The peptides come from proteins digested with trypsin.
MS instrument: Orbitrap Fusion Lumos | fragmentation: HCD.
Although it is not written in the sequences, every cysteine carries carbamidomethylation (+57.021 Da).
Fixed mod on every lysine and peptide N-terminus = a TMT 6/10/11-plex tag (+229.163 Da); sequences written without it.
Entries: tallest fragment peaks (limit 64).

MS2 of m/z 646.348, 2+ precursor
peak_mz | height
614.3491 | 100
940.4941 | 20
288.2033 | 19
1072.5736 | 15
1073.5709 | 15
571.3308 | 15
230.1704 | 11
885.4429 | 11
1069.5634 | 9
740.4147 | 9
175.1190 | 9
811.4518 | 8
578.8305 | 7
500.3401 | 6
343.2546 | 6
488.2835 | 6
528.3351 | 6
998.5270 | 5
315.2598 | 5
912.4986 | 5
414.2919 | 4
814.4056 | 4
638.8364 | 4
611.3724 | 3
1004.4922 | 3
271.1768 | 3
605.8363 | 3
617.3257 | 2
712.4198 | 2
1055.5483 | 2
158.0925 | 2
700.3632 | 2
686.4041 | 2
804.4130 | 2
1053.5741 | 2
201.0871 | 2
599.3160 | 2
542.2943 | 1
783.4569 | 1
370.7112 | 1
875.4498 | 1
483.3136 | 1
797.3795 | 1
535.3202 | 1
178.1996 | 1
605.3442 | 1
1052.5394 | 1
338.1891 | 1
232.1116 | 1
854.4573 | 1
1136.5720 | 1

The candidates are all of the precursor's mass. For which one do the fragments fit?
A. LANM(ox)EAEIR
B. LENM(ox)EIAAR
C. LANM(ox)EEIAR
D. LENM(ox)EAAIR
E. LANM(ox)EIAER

Option A. How many b and y ions does each candidate match? 10 for A, 2 for B, 7 for C, 4 for D and 7 for E.

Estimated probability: 99%
Fragment matches: y1-NH3 158.0925; y1 175.1190; intact tag 230.1704; y2-NH3 271.1768; y2 288.2033; a1 315.2598; b1 343.2546; b2 414.2919; y4 488.2835; a3 500.3401; b3 528.3351; y5-H2O 599.3160; b4-CH4SO 611.3724; parent-CH4SO(2+) 614.3491; y5 617.3257; y6-CH4SO 700.3632; b5-CH4SO 740.4147; b5 804.4130; b6-CH4SO 811.4518; y7-CH4SO 814.4056; b6 875.4498; y8-CH4SO 885.4429; b7-CH4SO 940.4941; b7 1004.4922; b8-CH4SO 1053.5741